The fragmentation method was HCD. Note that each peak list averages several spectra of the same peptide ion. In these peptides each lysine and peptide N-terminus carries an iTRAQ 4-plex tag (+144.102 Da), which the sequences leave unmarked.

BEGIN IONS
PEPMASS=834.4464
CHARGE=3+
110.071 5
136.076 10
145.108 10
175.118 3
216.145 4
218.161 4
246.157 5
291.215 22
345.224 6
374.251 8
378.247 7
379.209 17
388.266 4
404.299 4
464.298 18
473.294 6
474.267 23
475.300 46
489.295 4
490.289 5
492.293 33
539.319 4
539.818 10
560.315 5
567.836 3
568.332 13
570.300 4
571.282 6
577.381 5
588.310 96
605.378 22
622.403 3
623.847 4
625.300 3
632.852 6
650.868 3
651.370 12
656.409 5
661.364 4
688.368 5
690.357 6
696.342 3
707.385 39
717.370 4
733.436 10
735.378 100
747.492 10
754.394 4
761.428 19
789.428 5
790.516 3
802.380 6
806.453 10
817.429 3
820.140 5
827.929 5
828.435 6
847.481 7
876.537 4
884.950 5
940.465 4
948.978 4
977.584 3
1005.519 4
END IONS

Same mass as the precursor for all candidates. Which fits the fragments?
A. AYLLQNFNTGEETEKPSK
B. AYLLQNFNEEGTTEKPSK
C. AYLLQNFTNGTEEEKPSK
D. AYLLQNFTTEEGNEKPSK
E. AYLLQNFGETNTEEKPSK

Option B, AYLLQNFNEEGTTEKPSK. Matched b and y ions by option: 19 for A, 22 for B, 18 for C, 17 for D and 18 for E.

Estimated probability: 0.99
Fragment assignments:
m/z 291.215: y(1)
m/z 378.247: y(2)
m/z 475.300: y(3)
m/z 747.492: y(4)
m/z 374.251: y(4) 2+
m/z 876.537: y(5)
m/z 977.584: y(6)
m/z 489.295: y(6) 2+
m/z 539.818: y(7) 2+
m/z 568.332: y(8) 2+
m/z 632.852: y(9) 2+
m/z 754.394: y(11) 2+
m/z 827.929: y(12) 2+
m/z 884.950: y(13) 2+
m/z 948.978: y(14) 2+
m/z 1005.519: y(15) 2+
m/z 216.145: b(1)
m/z 379.209: b(2)
m/z 492.293: b(3)
m/z 605.378: b(4)
m/z 733.436: b(5)
m/z 847.481: b(6)
m/z 623.847: y(9)-H2O 2+
m/z 688.368: y(10)-H2O 2+
m/z 940.465: y(14)-NH3 2+
m/z 464.298: a(3)
m/z 577.381: a(4)
m/z 828.435: parent-H2O 3+
m/z 136.076: immonium Y
m/z 145.108: tag ion